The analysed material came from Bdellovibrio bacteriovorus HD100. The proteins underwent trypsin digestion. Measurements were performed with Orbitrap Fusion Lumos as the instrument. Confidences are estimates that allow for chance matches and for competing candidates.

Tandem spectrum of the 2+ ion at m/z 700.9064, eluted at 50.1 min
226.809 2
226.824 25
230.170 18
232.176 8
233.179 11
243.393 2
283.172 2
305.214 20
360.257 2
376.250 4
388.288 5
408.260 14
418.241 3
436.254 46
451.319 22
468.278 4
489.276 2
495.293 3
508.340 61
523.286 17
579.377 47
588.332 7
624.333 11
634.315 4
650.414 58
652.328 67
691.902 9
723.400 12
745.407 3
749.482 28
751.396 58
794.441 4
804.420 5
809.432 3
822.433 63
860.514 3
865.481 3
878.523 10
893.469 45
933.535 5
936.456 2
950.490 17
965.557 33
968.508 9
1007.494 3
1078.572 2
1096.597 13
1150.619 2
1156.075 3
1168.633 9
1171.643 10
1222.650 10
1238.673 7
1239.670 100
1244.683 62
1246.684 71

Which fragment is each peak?
451.32 is y_1 +K(tmtpro) | 508.34 is y_2 +G | 579.38 is y_3 +A | 650.41 is y_4 +A | 749.48 is y_5 +V | 878.52 is y_6 +E | 965.56 is y_7 +S | 436.25 is b_1 +(tmtpro)-M | 523.29 is b_2 +S | 652.33 is b_3 +E | 751.40 is b_4 +V | 822.43 is b_5 +A | 893.47 is b_6 +A | 950.49 is b_7 +G | 860.51 is y_6-H2O | 634.32 is b_3-H2O | 804.42 is b_5-H2O | 408.26 is a_1 | 495.29 is a_2 | 624.33 is a_3 | 723.40 is a_4 | 794.44 is a_5 | 865.48 is a_6 | 691.90 is prec-H2O++ | 305.21 is cleaved tag

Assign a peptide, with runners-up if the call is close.
(tmtpro)-MSEVAAGK(tmtpro) (99%)

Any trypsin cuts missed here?
Count: 0.

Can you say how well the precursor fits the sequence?
The calculated m/z comes out at 700.9068, for an error of -0.6 ppm.

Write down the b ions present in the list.
b1, b2, b3, b4, b5, b6 and b7.